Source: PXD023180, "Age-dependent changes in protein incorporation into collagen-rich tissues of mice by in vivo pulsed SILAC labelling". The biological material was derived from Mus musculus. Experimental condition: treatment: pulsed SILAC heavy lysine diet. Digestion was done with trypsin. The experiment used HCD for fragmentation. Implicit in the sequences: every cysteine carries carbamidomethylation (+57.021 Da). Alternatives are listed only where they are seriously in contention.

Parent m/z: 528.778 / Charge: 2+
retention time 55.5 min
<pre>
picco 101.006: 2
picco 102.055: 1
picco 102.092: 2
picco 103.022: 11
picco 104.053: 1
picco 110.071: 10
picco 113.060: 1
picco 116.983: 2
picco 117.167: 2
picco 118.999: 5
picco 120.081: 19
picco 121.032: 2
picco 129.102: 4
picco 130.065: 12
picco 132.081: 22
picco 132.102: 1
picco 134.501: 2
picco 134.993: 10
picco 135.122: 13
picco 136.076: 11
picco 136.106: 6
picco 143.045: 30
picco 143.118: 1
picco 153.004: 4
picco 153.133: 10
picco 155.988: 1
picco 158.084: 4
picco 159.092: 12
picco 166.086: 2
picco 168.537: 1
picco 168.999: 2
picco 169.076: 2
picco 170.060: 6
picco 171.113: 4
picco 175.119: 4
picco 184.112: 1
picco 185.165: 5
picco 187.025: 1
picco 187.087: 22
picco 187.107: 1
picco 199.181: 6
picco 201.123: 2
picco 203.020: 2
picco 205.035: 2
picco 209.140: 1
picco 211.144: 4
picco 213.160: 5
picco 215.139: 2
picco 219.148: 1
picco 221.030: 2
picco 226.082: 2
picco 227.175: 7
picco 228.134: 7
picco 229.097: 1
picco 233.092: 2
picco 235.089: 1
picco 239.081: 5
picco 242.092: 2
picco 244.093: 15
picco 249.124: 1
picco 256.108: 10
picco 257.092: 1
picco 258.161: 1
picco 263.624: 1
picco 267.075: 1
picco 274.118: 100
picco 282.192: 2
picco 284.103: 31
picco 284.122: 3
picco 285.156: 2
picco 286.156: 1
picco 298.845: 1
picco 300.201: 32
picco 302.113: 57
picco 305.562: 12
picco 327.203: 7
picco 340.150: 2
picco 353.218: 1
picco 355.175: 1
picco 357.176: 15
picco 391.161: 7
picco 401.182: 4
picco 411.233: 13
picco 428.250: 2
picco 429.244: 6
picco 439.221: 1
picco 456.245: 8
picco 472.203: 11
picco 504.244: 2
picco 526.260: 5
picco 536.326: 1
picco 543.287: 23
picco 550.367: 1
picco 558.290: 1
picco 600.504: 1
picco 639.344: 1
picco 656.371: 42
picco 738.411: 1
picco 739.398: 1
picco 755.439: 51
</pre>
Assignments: 153.133 is y1 | 300.201 is y2 | 429.244 is y3 | 543.287 is y4 | 656.371 is y5 | 755.439 is y6 | 302.113 is b2 | 401.182 is b3 | 135.122 is y1-H2O | 136.106 is y1-NH3 | 282.192 is y2-H2O | 411.233 is y3-H2O | 526.260 is y4-NH3 | 639.344 is y5-NH3 | 738.411 is y6-NH3 | 284.103 is b2-H2O | 274.118 is a2 | 185.165 is internal VL-CO | 213.160 is internal VL | 226.082 is internal NE-H2O | 228.134 is internal LN | 244.093 is internal NE | 258.161 is internal WV-CO | 286.156 is internal WV | 327.203 is internal VLN | 357.176 is internal LNE | 391.161 is internal NEF | 456.245 is internal VLNE | 504.244 is internal LNEF | 102.055 is E immonium | 120.081 is F immonium | 159.092 is W immonium
Shortlist:
1. DWVLNEFK[+6.0201] (99%)
Formula: C44[13C]6H71N11O14
Theoretical neutral mass: 1055.5383 Da
Explained intensity: 64%
Bonds covered: 6 of 7
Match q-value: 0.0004
Organism: Mus musculus